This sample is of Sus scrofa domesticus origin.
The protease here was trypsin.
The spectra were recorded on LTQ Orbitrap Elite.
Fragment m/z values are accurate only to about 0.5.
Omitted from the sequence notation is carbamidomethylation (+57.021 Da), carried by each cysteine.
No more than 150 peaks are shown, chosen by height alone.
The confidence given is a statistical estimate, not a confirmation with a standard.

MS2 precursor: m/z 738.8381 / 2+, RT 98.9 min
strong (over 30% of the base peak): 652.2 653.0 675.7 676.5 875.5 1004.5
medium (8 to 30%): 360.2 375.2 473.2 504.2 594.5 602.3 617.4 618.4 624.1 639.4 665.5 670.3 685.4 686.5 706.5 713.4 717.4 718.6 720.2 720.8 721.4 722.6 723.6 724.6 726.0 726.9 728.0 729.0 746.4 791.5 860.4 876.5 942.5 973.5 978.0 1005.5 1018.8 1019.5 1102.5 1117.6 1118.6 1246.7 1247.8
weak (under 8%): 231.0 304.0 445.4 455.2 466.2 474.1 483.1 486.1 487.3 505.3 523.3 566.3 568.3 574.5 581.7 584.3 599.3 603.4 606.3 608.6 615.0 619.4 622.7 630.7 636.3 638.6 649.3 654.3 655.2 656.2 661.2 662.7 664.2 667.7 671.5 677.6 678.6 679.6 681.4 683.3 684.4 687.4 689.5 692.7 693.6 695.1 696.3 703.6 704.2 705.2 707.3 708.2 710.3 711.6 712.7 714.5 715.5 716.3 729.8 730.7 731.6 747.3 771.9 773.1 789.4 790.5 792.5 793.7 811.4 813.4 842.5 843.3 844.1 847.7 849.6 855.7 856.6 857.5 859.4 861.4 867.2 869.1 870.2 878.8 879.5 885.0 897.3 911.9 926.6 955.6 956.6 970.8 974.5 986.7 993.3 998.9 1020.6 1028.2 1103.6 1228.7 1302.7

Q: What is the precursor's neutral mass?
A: 1475.662 Da, from (m/z − 1.00728) × 2.

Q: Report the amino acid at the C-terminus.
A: Arginine, written R.

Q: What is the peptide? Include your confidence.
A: TEELEEEIEAER 99%

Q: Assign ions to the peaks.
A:
- y3, 375.2
- y4, 504.2
- y5, 617.4
- y6, 746.4
- y7, 875.5
- y8, 1004.5
- y9, 1117.6
- y10, 1246.7
- y10^2, 624.1
- b3, 360.2
- b4, 473.2
- b5, 602.3
- b7, 860.4
- b8, 973.5
- b9, 1102.5
- y7-H2O, 857.5
- b4-H2O, 455.2
- b5-H2O, 584.3
- b6-H2O, 713.4
- b7-H2O, 842.5
- b8-H2O, 955.6
- a4, 445.4
- b4+i, 474.1
- y4+i, 505.3
- b5+i, 603.4
- y5+i, 618.4
- b6-H2O+i, 714.5
- y6+i, 747.3
- b7+i, 861.4
- y7+i, 876.5
- b8-H2O+i, 956.6
- b8+i, 974.5
- y8+i, 1005.5
- b9+i, 1103.6
- y9+i, 1118.6
- y10+i, 1247.8

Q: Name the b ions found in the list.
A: b3, b4, b5, b7, b8 and b9.

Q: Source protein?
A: Myosin-4 (MYH4, Q9TV62), residues 1117 to 1128; the same sequence is also encoded elsewhere (other genes: 1).

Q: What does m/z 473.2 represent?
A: That's b4 at m/z 473.2, in other words the first 4 residues (TEEL), charge 1+.

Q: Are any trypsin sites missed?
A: Missed cleavages: none.